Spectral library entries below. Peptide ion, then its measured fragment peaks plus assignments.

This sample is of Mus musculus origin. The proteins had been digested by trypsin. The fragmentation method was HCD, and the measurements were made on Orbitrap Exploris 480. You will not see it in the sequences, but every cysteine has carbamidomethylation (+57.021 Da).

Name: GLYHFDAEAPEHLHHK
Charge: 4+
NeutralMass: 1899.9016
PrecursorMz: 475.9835
peakList:
- [102.055, 9, "imm. E"]
- [110.071, 65, "imm. H"]
- [120.081, 13, "imm. F"]
- [129.102, 18, "y1-H2O"]
- [130.086, 9, "y1-NH3"]
- [136.076, 13, "imm. Y"]
- [143.118, 100, "a2"]
- [147.113, 15, "y1"]
- [166.062, 13]
- [171.113, 10, "b2"]
- [201.087, 8, "int(AE)"]
- [227.786, 6]
- [228.113, 5]
- [263.104, 9, "int(FD)"]
- [266.161, 12, "y2-H2O"]
- [273.135, 16, "int(YH-CO)"]
- [275.127, 8, "int(HH)"]
- [284.105, 16]
- [284.172, 16, "y2"]
- [301.129, 46, "int(YH)"]
- [336.190, 7, "y5(2+)"]
- [421.228, 16, "y3"]
- [440.230, 8, "y7-H2O(2+)"]
- [448.201, 8, "int(YHF)"]
- [449.240, 29, "y7(2+)"]
- [458.235, 21]
- [459.220, 33]
- [484.757, 12, "y8(2+)"]
- [523.248, 8, "y13(3+)"]
- [523.586, 9, "y13(3+) M+1"]
- [534.317, 6, "y4"]
- [563.226, 9, "int(YHFD)"]
- [577.605, 6, "y14(3+)"]
- [614.303, 8, "int(PEHLH)"]
- [634.265, 6]
- [671.376, 9, "y5"]
- [715.846, 9, "y12(2+)"]
- [751.361, 5, "int(PEHLHH)"]
- [763.303, 7]
- [897.476, 16, "y7"]
How sure: confident

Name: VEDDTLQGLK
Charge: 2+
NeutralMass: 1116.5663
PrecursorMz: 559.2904
peakList:
- [101.071, 3, "imm. Q"]
- [102.055, 20, "imm. E"]
- [129.102, 8, "y1-H2O"]
- [130.086, 5, "y1-NH3"]
- [147.113, 14, "y1"]
- [183.113, 8]
- [187.144, 4]
- [201.123, 100, "a2"]
- [201.148, 4]
- [227.066, 5]
- [229.118, 29, "b2"]
- [260.198, 4, "y2"]
- [299.172, 5, "int(LQG)"]
- [314.099, 8, "int(DDT-H2O)"]
- [317.219, 31, "y3"]
- [332.108, 15, "int(DDT)"]
- [342.095, 5, "int(EDD-H2O)"]
- [344.145, 3, "b3"]
- [360.104, 3, "int(EDD)"]
- [425.129, 4]
- [427.183, 7]
- [427.266, 10, "y4-H2O"]
- [428.249, 17, "y4-NH3"]
- [443.142, 13]
- [445.194, 6, "int(DDTL)"]
- [445.278, 24, "y4"]
- [461.147, 6, "int(EDDT)"]
- [495.270, 4]
- [556.231, 4]
- [574.234, 3]
- [612.265, 4]
- [630.274, 8]
- [659.408, 23, "y6"]
- [741.314, 3]
- [759.308, 3]
- [774.434, 21, "y7"]
- [871.449, 6, "y8-H2O"]
- [889.461, 78, "y8"]
- [1000.490, 10, "y9-H2O"]
- [1018.504, 41, "y9"]
How sure: confident

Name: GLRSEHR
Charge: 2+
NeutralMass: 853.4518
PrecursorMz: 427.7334
peakList:
- [110.071, 19, "imm. H"]
- [112.087, 17, "imm. R-NH3"]
- [113.071, 8]
- [115.087, 21]
- [143.118, 60, "a2"]
- [157.109, 6, "y1-H2O"]
- [158.092, 12, "y1-NH3"]
- [171.112, 13, "b2"]
- [175.119, 100, "y1"]
- [227.773, 5]
- [242.004, 5]
- [294.168, 7, "y2-H2O"]
- [295.152, 6, "y2-NH3"]
- [312.178, 73, "y2"]
- [326.679, 44]
- [327.217, 11, "b3"]
- [334.168, 11, "y5-NH3(2+)"]
- [340.677, 14, "b6(2+)"]
- [349.191, 9]
- [390.710, 12, "y6-NH3(2+)"]
- [397.715, 31]
- [401.703, 7]
- [410.217, 30]
- [410.714, 10]
- [414.245, 7, "b4"]
- [418.729, 10, "prec-H2O(2+)"]
- [419.220, 41, "prec-NH3(2+)"]
- [419.715, 12]
- [515.293, 34, "a5"]
- [528.254, 43, "y4"]
- [543.288, 70, "b5"]
- [561.306, 7]
- [607.296, 6]
- [625.295, 6]
- [650.301, 6]
- [652.352, 33, "a6"]
- [667.327, 29, "y5-NH3"]
- [680.349, 43, "b6"]
- [697.376, 15]
- [698.369, 9]
How sure: confident

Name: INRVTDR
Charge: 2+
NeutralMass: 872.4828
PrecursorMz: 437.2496
peakList:
- [112.087, 16, "imm. R-NH3"]
- [116.071, 6]
- [129.102, 5]
- [143.118, 8]
- [158.093, 9, "y1-NH3"]
- [175.119, 100, "y1"]
- [183.113, 5]
- [228.134, 5, "b2"]
- [254.125, 6]
- [273.121, 6, "y2-NH3"]
- [290.145, 4, "y2"]
- [323.685, 6, "y5(2+)"]
- [352.664, 16]
- [367.209, 6, "b3-NH3"]
- [372.192, 9, "y6-NH3(2+)"]
- [380.706, 8, "y6(2+)"]
- [384.235, 14, "b3"]
- [391.193, 16, "y3"]
- [407.726, 5]
- [415.236, 12]
- [420.224, 5]
- [428.245, 10, "prec-H2O(2+)"]
- [428.738, 24, "prec-NH3(2+)"]
- [472.254, 4, "y4-H2O"]
- [483.305, 4, "b4"]
- [490.263, 26, "y4"]
- [520.238, 7]
- [584.351, 5, "b5"]
- [586.307, 5]
- [607.270, 19]
- [627.393, 8]
- [629.337, 13, "y5-NH3"]
- [655.354, 4]
- [699.378, 62, "b6"]
- [701.373, 7]
- [704.321, 11]
- [716.404, 4]
- [717.391, 17]
- [726.358, 10]
- [743.380, 55, "y6-NH3"]
How sure: confident